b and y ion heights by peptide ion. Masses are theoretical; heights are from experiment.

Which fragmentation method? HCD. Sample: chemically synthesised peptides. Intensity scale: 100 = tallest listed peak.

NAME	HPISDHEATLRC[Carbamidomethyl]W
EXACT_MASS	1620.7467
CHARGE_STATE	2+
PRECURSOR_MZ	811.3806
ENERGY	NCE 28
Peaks
235.119 44 [b2]
550.262 12 [b5]
637.783 12 [y10++]
694.325 12 [y11++]
709.336 12 [b12++]
742.851 100 [y12++]
806.398 12 [y6]
1072.499 31 [y8]
1274.558 19 [y10]
1387.642 19 [y11]
1484.695 6 [y12]

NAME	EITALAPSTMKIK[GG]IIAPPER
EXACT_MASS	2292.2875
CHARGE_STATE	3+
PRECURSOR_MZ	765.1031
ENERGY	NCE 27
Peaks
175.119 3 [y1]
243.134 8 [b2]
344.182 3 [b3]
415.219 9 [b4]
498.267 7 [y4]
528.303 5 [b5]
569.304 6 [y5]
599.340 4 [b6]
682.388 5 [y6]
795.472 4 [y7]
847.985 100 [y14++]
883.503 59 [y15++]
940.045 21 [y16++]
975.564 14 [y17++]
1026.088 24 [y18++]

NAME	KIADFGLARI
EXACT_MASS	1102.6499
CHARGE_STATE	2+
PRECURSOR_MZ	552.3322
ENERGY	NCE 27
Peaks
242.186 10 [b2]
313.223 4 [b3]
359.240 3 [y3]
428.250 13 [b4]
472.324 2 [y4]
486.785 5 [b9++]
529.346 15 [y5]
575.319 4 [b5]
676.414 34 [y6]
745.424 1 [b7]
791.441 20 [y7]
862.478 100 [y8]
975.562 38 [y9]

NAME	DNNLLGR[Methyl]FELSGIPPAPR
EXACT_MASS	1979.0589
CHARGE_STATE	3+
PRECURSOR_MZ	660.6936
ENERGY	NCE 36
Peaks
172.108 2 [y3++]
175.119 3 [y1]
220.634 4 [y4++]
230.077 20 [b2]
269.161 30 [y5++]
272.172 5 [y2]
343.209 2 [y3]
344.120 14 [b3]
440.262 31 [y4]
454.272 4 [y9++]
457.204 6 [b4]
537.314 100 [y5]
650.398 3 [y6]
705.896 21 [y13++]
707.420 11 [y7]
762.438 34 [y14++]
794.452 13 [y8]
797.426 1 [b7]
818.980 10 [y15++]
876.002 8 [y16++]
907.536 7 [y9]
1036.579 2 [y10]
1073.537 8 [b9]
1183.647 2 [y11]
1186.621 2 [b10]
1330.675 14 [b12]
1443.759 2 [b13]

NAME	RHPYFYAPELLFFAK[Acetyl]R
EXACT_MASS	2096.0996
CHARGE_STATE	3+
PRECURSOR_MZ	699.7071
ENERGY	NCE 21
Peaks
175.119 5 [y1]
294.167 4 [b2]
345.224 6 [y2]
355.703 11 [y5++]
412.245 4 [y6++]
416.262 19 [y3]
432.711 17 [b6++]
468.230 42 [b7++]
516.756 3 [b8++]
554.283 3 [b4]
563.330 53 [y4]
581.277 60 [b9++]
581.835 82 [y9++]
617.353 6 [y10++]
637.819 97 [b10++]
694.362 86 [b11++]
701.352 5 [b5]
710.398 100 [y5]
767.896 46 [b12++]
823.482 38 [y6]
841.430 17 [b13++]
864.415 9 [b6]
876.948 10 [b14++]
902.477 4 [y14++]
935.452 64 [b7]
1065.609 4 [y8]
1161.548 14 [b9]
1162.662 25 [y9]
1274.632 13 [b10]
1387.716 5 [b11]

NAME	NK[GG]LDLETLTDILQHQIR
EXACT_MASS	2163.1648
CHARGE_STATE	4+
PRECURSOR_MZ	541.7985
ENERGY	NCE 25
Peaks
175.119 3 [y1]
349.695 2 [b5++]
357.188 11 [b2]
397.735 3 [y6++]
412.907 4 [y10+++]
414.217 4 [b6++]
416.262 2 [y3]
454.277 11 [y7++]
464.740 5 [b7++]
470.272 5 [b3]
511.791 20 [y8++]
553.320 7 [y4]
562.315 100 [y9++]
585.299 11 [b4]
618.857 35 [y10++]
669.380 62 [y11++]
681.379 11 [y5]
698.383 14 [b5]
733.902 10 [y12++]
790.444 3 [y13++]
794.463 4 [y6]
827.426 14 [b6]
928.473 13 [b7]

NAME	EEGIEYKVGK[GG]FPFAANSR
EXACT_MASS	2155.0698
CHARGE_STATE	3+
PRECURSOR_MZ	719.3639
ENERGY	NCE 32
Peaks
175.119 4 [y1]
259.092 8 [b2]
262.151 2 [y2]
316.114 9 [b3]
376.194 3 [y3]
381.698 19 [y7++]
429.198 2 [b4]
447.231 14 [y4]
455.233 3 [y8++]
518.268 28 [y5]
558.241 1 [b5]
576.301 1 [y9++]
654.346 2 [y11++]
665.337 23 [y6]
718.394 11 [y12++]
746.378 1 [b12++]
762.389 100 [y7]
799.926 9 [y13++]
855.430 5 [b14++]
864.447 10 [y14++]
909.458 23 [y8]
920.989 1 [y15++]
948.467 5 [b8]
949.500 9 [y16++]
1005.489 2 [b9]
1151.596 5 [y9]
1208.617 21 [y10]
1307.686 11 [y11]
1394.695 1 [b11]
1435.781 1 [y12]

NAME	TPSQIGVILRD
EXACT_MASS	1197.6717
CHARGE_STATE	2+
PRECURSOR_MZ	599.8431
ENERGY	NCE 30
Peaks
199.108 26 [b2]
286.140 6 [b3]
290.146 9 [y2]
403.230 12 [y3]
414.198 29 [b4]
457.277 3 [y8++]
500.793 4 [y9++]
516.314 22 [y4]
527.282 19 [b5]
533.324 7 [b10++]
549.319 46 [y10++]
584.304 4 [b6]
615.382 10 [y5]
672.404 100 [y6]
683.372 4 [b7]
785.488 47 [y7]
913.547 13 [y8]
1000.579 37 [y9]
1097.631 3 [y10]

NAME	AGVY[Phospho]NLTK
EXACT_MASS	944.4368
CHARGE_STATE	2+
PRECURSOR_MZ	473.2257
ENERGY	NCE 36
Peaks
129.066 15 [b2]
147.113 29 [y1]
228.134 10 [b3]
248.160 38 [y2]
361.245 15 [y3]
409.196 16 [y6++]
437.707 8 [y7++]
471.164 21 [b4]
475.287 18 [y4]
585.207 6 [b5]
698.291 3 [b6]
718.317 100 [y5]
817.386 13 [y6]
874.407 20 [y7]

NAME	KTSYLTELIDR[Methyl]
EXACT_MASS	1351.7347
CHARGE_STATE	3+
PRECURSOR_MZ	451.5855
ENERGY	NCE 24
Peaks
189.135 15 [y1]
265.668 15 [y4++]
304.162 49 [y2]
347.692 5 [b6++]
380.714 8 [y6++]
417.246 100 [y3]
480.245 37 [b4]
530.330 84 [y4]
593.329 44 [b5]
659.372 43 [y5]
694.377 14 [b6]
760.420 22 [y6]
823.420 50 [b7]
936.504 13 [b8]

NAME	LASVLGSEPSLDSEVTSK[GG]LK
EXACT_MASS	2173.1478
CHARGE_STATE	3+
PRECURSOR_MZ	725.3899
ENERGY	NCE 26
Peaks
147.113 7 [y1]
185.128 34 [b2]
260.197 7 [y2]
272.160 21 [b3]
345.711 2 [y5++]
371.229 29 [b4]
484.313 16 [b5]
502.335 7 [y3]
503.282 3 [y8++]
541.334 3 [b6]
560.796 3 [y9++]
589.367 21 [y4]
617.338 3 [y10++]
628.366 3 [b7]
690.414 54 [y5]
709.380 100 [y12++]
757.409 9 [b8]
773.902 10 [y13++]
789.483 30 [y6]
817.418 13 [y14++]
845.928 99 [y15++]
902.470 96 [y16++]
918.525 11 [y7]
941.494 4 [b10]
952.005 10 [y17++]
995.521 29 [y18++]
1005.557 16 [y8]
1031.039 6 [y19++]
1054.578 1 [b11]
1120.584 19 [y9]
1169.605 3 [b12]
1233.668 3 [y10]
1256.637 1 [b13]
1320.701 4 [y11]
1385.679 3 [b14]
1417.753 19 [y12]
1546.796 1 [y13]

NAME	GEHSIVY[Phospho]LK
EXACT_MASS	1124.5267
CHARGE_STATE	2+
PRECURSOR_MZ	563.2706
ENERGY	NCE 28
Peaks
147.113 16 [y1]
260.197 5 [y2]
324.130 25 [b3]
411.162 18 [b4]
470.239 100 [y7++]
503.227 15 [y3]
524.246 4 [b5]
602.295 27 [y4]
623.315 5 [b6]
715.379 24 [y5]
802.411 59 [y6]
866.344 12 [b7]
939.470 4 [y7]
979.428 10 [b8]